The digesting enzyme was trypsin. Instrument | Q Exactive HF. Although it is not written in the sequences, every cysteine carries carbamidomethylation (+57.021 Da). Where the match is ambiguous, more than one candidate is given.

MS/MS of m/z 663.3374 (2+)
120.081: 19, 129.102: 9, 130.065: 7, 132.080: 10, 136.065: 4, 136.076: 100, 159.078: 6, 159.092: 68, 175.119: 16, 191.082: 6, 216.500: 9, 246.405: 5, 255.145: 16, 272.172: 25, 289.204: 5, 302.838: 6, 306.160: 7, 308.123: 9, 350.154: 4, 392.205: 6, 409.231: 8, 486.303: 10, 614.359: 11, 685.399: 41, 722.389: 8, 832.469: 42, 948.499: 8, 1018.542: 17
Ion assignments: y1 = 175.119, y2 = 272.172, y4 = 486.303, y5 = 614.359, y6 = 685.399, y7 = 832.469, y8 = 1018.542, b3 = 308.123, y2-NH3 = 255.145, immonium F = 120.081, immonium Y = 136.076, immonium W = 159.092
Peptide call: SGYWFAQTLPR [near certain]
Modified residues: none; Mass error: +2.9 ppm; Bonds covered: 7 of 10; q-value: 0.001; Cleavage: one end was not made by the enzyme